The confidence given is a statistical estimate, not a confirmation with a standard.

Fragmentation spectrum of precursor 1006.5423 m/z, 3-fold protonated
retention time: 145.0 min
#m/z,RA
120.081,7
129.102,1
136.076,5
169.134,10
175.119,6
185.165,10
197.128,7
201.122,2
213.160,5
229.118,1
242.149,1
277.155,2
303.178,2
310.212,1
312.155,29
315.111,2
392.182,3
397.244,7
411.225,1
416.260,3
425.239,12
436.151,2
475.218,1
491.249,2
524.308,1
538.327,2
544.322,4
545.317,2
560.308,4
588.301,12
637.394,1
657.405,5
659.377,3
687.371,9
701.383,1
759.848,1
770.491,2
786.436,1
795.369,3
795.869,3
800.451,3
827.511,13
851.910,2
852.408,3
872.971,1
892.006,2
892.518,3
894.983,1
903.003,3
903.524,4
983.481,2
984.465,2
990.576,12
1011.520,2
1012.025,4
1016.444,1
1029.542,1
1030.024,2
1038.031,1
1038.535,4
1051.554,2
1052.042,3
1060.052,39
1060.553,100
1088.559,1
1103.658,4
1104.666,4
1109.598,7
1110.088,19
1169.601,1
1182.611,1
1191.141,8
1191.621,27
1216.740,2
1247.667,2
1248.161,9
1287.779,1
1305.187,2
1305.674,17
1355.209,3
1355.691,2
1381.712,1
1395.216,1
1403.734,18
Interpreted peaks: {"y1": 175.119, "y2": 303.178, "y3": 416.260, "y4": 544.322, "y5": 657.405, "y6": 770.491, "y7": 827.511, "y8": 990.576, "y9": 1103.658, "y10": 1216.740, "y11": 1287.779, "y16^2": 903.003, "y18^2": 1011.520, "y19^2": 1060.052, "y20^2": 1109.598, "y22^2": 1247.667, "y23^2": 1305.187, "b2": 213.160, "b3": 310.212, "b5": 524.308, "b6": 637.394, "b7": 800.451, "y19-NH3^2": 1051.554, "y21-NH3^2": 1182.611, "a2": 185.165, "int(PVD)": 312.155, "int(PGC[+57.0215])": 315.111, "int(DIY)": 392.182, "int(VPVD)": 411.225, "int(PVDI)": 425.239, "int(VDIY)": 491.249, "int(PVDIY)": 588.301, "int(PVDIYV)": 687.371, "immonium Y": 136.076, "y18^2 iso1": 1012.025, "y9 iso1": 1104.666}
Best candidate: IVPVDIYVPGC[+57.0215]PPTAEALLYGILQLQR and a sodium ion in place of a proton (+21.982 Da), position not fixed by the fragments (prob. 90%)
Source protein: NADH dehydrogenase [ubiquinone] iron-sulfur protein 7, mitochondrial (Ndufs7, Q9DC70) | Observed mass: 3016.605 Da

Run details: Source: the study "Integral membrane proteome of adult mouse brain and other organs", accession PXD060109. In terms of species, the sample is from Mus musculus. The digestion used trypsin.